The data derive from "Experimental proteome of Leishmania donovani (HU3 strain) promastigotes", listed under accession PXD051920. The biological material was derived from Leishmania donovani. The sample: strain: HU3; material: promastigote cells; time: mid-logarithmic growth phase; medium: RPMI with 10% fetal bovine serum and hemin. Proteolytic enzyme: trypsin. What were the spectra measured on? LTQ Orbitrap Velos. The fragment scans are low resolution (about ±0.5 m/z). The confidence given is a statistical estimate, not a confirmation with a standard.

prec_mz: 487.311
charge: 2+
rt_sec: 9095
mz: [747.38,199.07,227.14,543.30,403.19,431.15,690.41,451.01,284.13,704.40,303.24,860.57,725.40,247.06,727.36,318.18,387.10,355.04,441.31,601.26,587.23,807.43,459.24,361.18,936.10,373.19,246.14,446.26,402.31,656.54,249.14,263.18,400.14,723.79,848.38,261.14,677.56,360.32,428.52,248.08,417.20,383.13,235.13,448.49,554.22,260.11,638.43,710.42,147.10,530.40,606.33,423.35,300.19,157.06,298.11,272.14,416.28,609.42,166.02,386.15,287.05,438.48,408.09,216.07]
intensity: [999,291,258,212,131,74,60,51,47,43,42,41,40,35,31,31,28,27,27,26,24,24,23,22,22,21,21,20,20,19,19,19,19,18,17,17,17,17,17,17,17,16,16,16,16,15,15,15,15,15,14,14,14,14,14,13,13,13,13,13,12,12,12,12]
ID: LLGFPSIVK (99%)
PTMs: none
Formula: C48H80N10O11
Monoisotopic mass: 972.6008 Da
Explained intensity: 67%
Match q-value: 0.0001
Order taken from the database: P5-I7, V8-K9
Assigned peaks:
199.07	a2+
227.14	b2+
246.14	y2+
284.13	b3+
403.19	a4+
431.15	b4+
543.30	y5+
587.23	a6+
690.41	y6+
747.38	y7+
860.57	y8+